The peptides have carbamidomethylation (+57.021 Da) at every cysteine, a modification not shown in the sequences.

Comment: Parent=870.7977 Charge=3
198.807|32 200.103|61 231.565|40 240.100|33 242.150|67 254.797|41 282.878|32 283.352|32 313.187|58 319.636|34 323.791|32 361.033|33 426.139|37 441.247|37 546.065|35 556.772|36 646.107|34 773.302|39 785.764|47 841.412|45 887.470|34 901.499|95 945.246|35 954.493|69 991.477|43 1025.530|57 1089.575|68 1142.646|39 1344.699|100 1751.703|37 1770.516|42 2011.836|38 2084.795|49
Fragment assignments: 1344.699: y12; 901.499: y8; 954.493: b10; 242.150: b3; 313.187: b4; 1025.530: b11; 841.412: b9; 1142.646: y10; 441.247: b5
Candidate sequences:
  AAVAQSAQNLAQISDLQAQLEEALK, 0.90
Modified residues: none
Molecular formula: C111H188N32O40
Precursor error: +2.0 ppm
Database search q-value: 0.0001
Observed mass: 2609.371 Da
Order taken from the database: A1-V3, S6-N9, Q12-I13, S14-D15, L16-Q17, A18-K25

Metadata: Taxon: Sparus aurata. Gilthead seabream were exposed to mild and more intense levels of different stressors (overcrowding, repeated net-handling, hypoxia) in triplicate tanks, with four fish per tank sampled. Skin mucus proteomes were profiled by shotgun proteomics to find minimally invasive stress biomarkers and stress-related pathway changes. Experimental condition: material: skin mucus; treatment: hypoxia. Proteins were cut into peptides with trypsin. Instrument for these spectra: Q Exactive.